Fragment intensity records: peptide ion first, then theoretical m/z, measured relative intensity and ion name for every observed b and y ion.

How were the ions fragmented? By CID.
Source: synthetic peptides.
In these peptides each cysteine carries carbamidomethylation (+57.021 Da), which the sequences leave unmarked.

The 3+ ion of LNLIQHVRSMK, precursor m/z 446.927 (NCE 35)
<pre>
139.5803 (1) (y2 2+)
147.1128 (10) (y1)
183.0963 (34) (y3 2+)
228.1343 (154) (b2)
261.1469 (9) (y4 2+)
278.1533 (6) (y2)
310.6811 (15) (y5 2+)
341.2183 (51) (b3)
360.2136 (8) (b6 2+)
365.1853 (29) (y3)
379.2105 (39) (y6 2+)
443.2398 (14) (y7 2+)
454.3024 (5) (b4)
499.7818 (360) (y8 2+)
521.2864 (8) (y4)
531.3143 (19) (b9 2+)
556.3239 (999) (y9 2+)
582.3610 (6) (b5)
596.8346 (34) (b10 2+)
613.3453 (464) (y10 2+)
620.3549 (18) (y5)
719.4199 (6) (b6)
757.4138 (6) (y6)
818.4883 (1) (b7)
885.4724 (1) (y7)
974.5894 (1) (b8)
1061.6215 (1) (b9)
</pre>

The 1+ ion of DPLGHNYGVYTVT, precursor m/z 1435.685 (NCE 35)
<pre>
483.2449 (3) (y4)
520.2514 (31) (b5)
582.3134 (2) (y5)
634.2944 (63) (b6)
639.3348 (2) (y6)
797.3577 (148) (b7)
802.3981 (7) (y7)
854.3792 (54) (b8)
916.4411 (32) (y8)
953.4476 (341) (b9)
1053.5000 (53) (y9)
1110.5215 (138) (y10)
1116.5109 (328) (b10)
1217.5586 (186) (b11)
1223.6055 (65) (y11)
1316.6270 (844) (b12)
1320.6583 (999) (y12)
</pre>

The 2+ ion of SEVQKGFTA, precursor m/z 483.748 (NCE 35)
<pre>
191.1026 (204) (y2)
217.0819 (667) (b2)
262.1474 (1) (y5 2+)
286.6556 (1) (b5 2+)
316.1503 (267) (b3)
326.1767 (5) (y6 2+)
338.1711 (16) (y3)
375.7109 (505) (y7 2+)
388.7005 (15) (b7 2+)
395.1925 (29) (y4)
439.2243 (376) (b8 2+)
444.2089 (162) (b4)
523.2875 (251) (y5)
572.3038 (83) (b5)
629.3253 (27) (b6)
651.3461 (573) (y6)
750.4145 (999) (y7)
776.3937 (381) (b7)
877.4414 (57) (b8)
879.4570 (2) (y8)
</pre>

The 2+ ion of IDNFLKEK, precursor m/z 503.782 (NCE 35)
<pre>
147.1128 (20) (y1)
229.1183 (162) (b2)
259.1708 (16) (y4 2+)
276.1554 (88) (y2)
332.7050 (17) (y5 2+)
343.1612 (92) (b3)
366.2080 (6) (b6 2+)
389.7265 (999) (y6 2+)
404.2504 (173) (y3)
430.7292 (11) (b7 2+)
447.2400 (518) (y7 2+)
490.2296 (117) (b4)
517.3344 (320) (y4)
603.3137 (69) (b5)
664.4028 (232) (y5)
731.4086 (30) (b6)
778.4457 (571) (y6)
860.4512 (142) (b7)
893.4727 (345) (y7)
</pre>

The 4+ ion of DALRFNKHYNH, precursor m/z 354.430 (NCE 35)
<pre>
135.5635 (1) (y2 2+)
156.0768 (172) (y1)
187.0713 (293) (b2)
190.7522 (5) (y4 3+)
228.6319 (25) (b4 2+)
233.4505 (4) (y5 3+)
271.4648 (18) (y6 3+)
282.4925 (18) (b7 3+)
300.1554 (19) (b3)
320.4876 (40) (y7 3+)
349.6721 (1) (y5 2+)
359.1876 (12) (b6 2+)
382.5332 (26) (b9 3+)
406.6935 (64) (y6 2+)
420.5475 (56) (b10 3+)
423.2350 (109) (b7 2+)
433.1830 (112) (y3)
433.8950 (999) (y10 3+)
456.2565 (23) (b4)
480.2278 (117) (y7 2+)
491.7645 (26) (b8 2+)
558.2783 (5) (y8 2+)
570.2419 (83) (y4)
573.2961 (15) (b9 2+)
603.3250 (6) (b5)
614.8203 (10) (y9 2+)
630.3176 (1) (b10 2+)
650.3389 (1) (y10 2+)
698.3369 (4) (y5)
717.3679 (5) (b6)
812.3798 (1) (y6)
</pre>

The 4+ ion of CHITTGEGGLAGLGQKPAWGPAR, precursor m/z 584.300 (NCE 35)
<pre>
172.1080 (1) (y3 2+)
175.1190 (6) (y1)
200.6188 (1) (y4 2+)
206.0941 (2) (b3 2+)
246.1561 (6) (y2)
294.8363 (7) (y8 3+)
298.0968 (10) (b2)
329.1770 (7) (y6 2+)
335.6525 (5) (b6 2+)
343.2088 (38) (y3)
377.7034 (117) (y7 2+)
394.2244 (12) (y11 3+)
400.1738 (68) (b7 2+)
400.2303 (68) (y4)
411.1809 (23) (b3)
413.2315 (14) (y12 3+)
428.6845 (19) (b8 2+)
436.9106 (93) (y13 3+)
441.7509 (43) (y8 2+)
457.1953 (50) (b9 2+)
474.6053 (37) (y14 3+)
505.7802 (157) (y9 2+)
512.6196 (47) (y16 3+)
513.7373 (180) (b10 2+)
527.5999 (109) (b16 3+)
534.2909 (999) (y10 2+)
549.2559 (659) (b11 2+)
555.6337 (58) (y17 3+)
577.7666 (85) (b12 2+)
586.3096 (1) (y5)
590.8329 (49) (y11 2+)
608.3235 (13) (y19 3+)
613.2762 (13) (b5)
619.3436 (893) (y12 2+)
634.3086 (640) (b13 2+)
645.6562 (44) (b19 3+)
654.8622 (417) (y13 2+)
657.3467 (33) (y6)
662.8193 (143) (b14 2+)
664.6634 (62) (b20 3+)
670.2977 (67) (b6)
679.7007 (3) (y21 3+)
711.4042 (56) (y14 2+)
720.6934 (23) (b22 3+)
725.3870 (7) (y22 3+)
726.8486 (136) (b15 2+)
739.9150 (61) (y15 2+)
754.3995 (110) (y7)
768.4257 (32) (y16 2+)
790.8961 (131) (b16 2+)
799.3403 (29) (b7)
832.9470 (9) (y17 2+)
839.4225 (8) (b17 2+)
856.3618 (11) (b8)
861.4577 (10) (y18 2+)
874.9410 (57) (b18 2+)
882.4944 (7) (y8)
913.3832 (49) (b9)
962.5054 (1) (y20 2+)
967.9807 (3) (b19 2+)
996.4915 (7) (b20 2+)
1010.5530 (7) (y9)
1026.4673 (19) (b10)
1045.0178 (1) (b21 2+)
1080.5364 (1) (b22 2+)
1097.5044 (1) (b11)
1154.5259 (6) (b12)
1267.6100 (1) (b13)
1324.6315 (1) (b14)
</pre>

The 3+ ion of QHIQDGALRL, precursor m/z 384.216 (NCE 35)
<pre>
132.1019 (129) (y1)
190.1080 (6) (b3 2+)
201.1472 (127) (y3 2+)
236.6657 (60) (y4 2+)
254.1373 (199) (b4 2+)
265.1765 (75) (y5 2+)
266.1248 (42) (b2)
288.2030 (258) (y2)
311.6508 (206) (b5 2+)
322.6899 (186) (y6 2+)
340.1616 (350) (b6 2+)
375.6801 (729) (b7 2+)
401.2871 (999) (y3)
432.2221 (39) (b8 2+)
443.2613 (50) (y8 2+)
472.3242 (247) (y4)
507.2674 (64) (b4)
510.2727 (109) (b9 2+)
529.3456 (132) (y5)
622.2944 (49) (b5)
644.3726 (159) (y6)
679.3158 (56) (b6)
750.3529 (42) (b7)
772.4312 (3) (y7)
</pre>

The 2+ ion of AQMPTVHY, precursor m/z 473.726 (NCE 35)
<pre>
182.0812 (46) (y1)
200.1030 (619) (b2)
260.1317 (2) (y4 2+)
308.6581 (8) (y5 2+)
319.1401 (61) (y2)
331.1435 (325) (b3)
374.1783 (80) (y6 2+)
383.1892 (43) (b7 2+)
418.2085 (13) (y3)
428.1962 (9) (b4)
438.2076 (33) (y7 2+)
519.2562 (17) (y4)
529.2439 (3) (b5)
616.3090 (971) (y5)
628.3123 (21) (b6)
747.3494 (999) (y6)
765.3712 (47) (b7)
875.4080 (1) (y7)
</pre>

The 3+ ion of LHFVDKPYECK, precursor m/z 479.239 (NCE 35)
<pre>
147.1128 (21) (y1)
249.1472 (1) (b4 2+)
251.1503 (246) (b2)
300.1283 (1) (y4 2+)
306.6606 (1) (b5 2+)
307.1435 (69) (y2)
348.6547 (155) (y5 2+)
370.7081 (10) (b6 2+)
398.2187 (83) (b3)
412.7022 (54) (y6 2+)
419.2345 (11) (b7 2+)
436.1860 (36) (y3)
470.2157 (40) (y7 2+)
497.2871 (17) (b4)
519.7499 (51) (y8 2+)
565.2875 (45) (b9 2+)
593.2841 (999) (y9 2+)
599.2494 (21) (y4)
612.3140 (43) (b5)
645.3028 (19) (b10 2+)
661.8135 (24) (y10 2+)
696.3021 (85) (y5)
740.4090 (24) (b6)
824.3971 (8) (y6)
837.4617 (1) (b7)
939.4241 (15) (y7)
1038.4924 (1) (y8)
1129.5676 (1) (b9)
1185.5609 (1) (y9)
</pre>